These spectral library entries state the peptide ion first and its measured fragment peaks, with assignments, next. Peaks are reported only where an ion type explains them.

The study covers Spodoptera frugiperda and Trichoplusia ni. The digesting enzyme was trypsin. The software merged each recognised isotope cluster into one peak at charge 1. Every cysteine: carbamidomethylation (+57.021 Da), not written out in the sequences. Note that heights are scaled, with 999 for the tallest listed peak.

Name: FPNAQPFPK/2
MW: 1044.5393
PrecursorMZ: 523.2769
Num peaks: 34
120.081 931 imm F
129.102 300 y1-18
130.086 163 y1-17
147.113 309 y1
158.092 48 int. NA-28
184.108 70 int. PN-28
186.087 42 int. NA
200.103 52 int. AQ
212.103 266 int. PN
217.134 274 a2
226.155 209 y2-18
244.166 999 y2
245.128 158 b2
283.140 226 int. PNA
300.166 78 y5-17^2
314.144 124 int. NAQ
359.170 44 b3
373.185 45 int. QPF
391.235 65 y3
411.198 233 int. PNAQ
430.209 42 b4
444.225 26 int. AQPF
488.287 530 y4
508.252 35 int. PNAQP
541.240 66 b5-17
558.267 133 b5
599.321 120 y5-17
638.293 49 b6-17
655.318 75 b6
687.383 206 y6
784.398 80 y7-17
801.425 437 y7
881.452 84 y8-17
898.478 374 y8
Match confidence: 99%

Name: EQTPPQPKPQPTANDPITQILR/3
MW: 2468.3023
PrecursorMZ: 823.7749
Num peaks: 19
175.119 173 y1
240.098 272 b2-18
241.080 78 b2-17
258.109 199 b2
301.114 314 int. AND
323.170 170 int. PPQ
341.145 128 b3-18
548.322 81 int. PPQPK
630.394 151 y5
840.531 999 y7
955.559 84 y8
1069.606 135 y9
1140.635 119 y10
1338.744 268 y12
1383.680 66 b13-17
1563.863 92 y14
1789.000 207 y16
2014.110 166 y18
2111.161 631 y19
Match confidence: 99%

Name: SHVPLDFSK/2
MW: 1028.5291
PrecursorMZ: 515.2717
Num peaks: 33
110.072 90 imm H
120.081 92 imm F
129.102 91 y1-18
130.086 61 y1-17
147.113 81 y1
169.133 14 int. VP-28
183.149 52 int. PL-28
197.103 90 a2
197.128 17 int. VP
207.088 48 b2-18
209.140 47 int. HV-28
211.144 44 int. PL
216.134 32 y2-18
225.098 999 b2
234.145 92 y2
235.107 19 int. FS
237.134 36 int. HV
306.156 63 b3-18
324.166 269 b3
326.171 229 int. PLD
350.134 15 int. DFS
363.204 11 y3-18
381.213 118 y3
425.240 30 int. VPLD
473.240 66 int. PLDF
496.240 94 y4
560.273 31 int. PLDFS
609.324 28 y5
649.329 11 b6
688.364 32 y6-18
706.376 295 y6
787.436 12 y7-18
805.447 73 y7
Match confidence: 99%

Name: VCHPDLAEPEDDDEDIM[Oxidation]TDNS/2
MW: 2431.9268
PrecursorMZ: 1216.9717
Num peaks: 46
110.072 263 imm H
202.082 106 y2-18
203.067 165 y2-17
213.087 63 int. PD
217.082 110 int. TD
220.093 168 y2
227.102 85 int. EP
230.077 57 int. DN
231.080 71 int. M[Oxidation]T-18
235.119 65 int. HP
249.090 259 int. M[Oxidation]T
261.127 89 int. IM[Oxidation]
298.097 83 int. CH
318.092 77 y3-17
326.171 95 int. PDL
331.124 48 int. TDN
342.130 106 int. PED
346.110 54 int. M[Oxidation]TD-18
360.103 72 int. EDD
364.116 144 int. M[Oxidation]TD
376.154 65 int. DIM[Oxidation]
397.165 491 b3
418.157 57 y4-18
419.141 87 y4-17
436.167 72 y4
475.130 64 int. EDDD
526.251 160 int. PDLAE
565.191 65 y5-18
566.180 159 y5-17
572.184 180 int. PEDDD
583.202 113 y5
609.245 185 b5
694.332 115 a6
701.228 122 int. PEDDDE
722.329 238 b6
765.371 71 a7
793.367 381 b7
894.416 117 a8
922.408 999 b8
1148.501 87 b10
1263.533 94 b11
1378.561 76 b12
1493.575 106 b13
1719.653 61 b15-18
1737.656 329 b15
1850.746 151 b16
Match confidence: 99%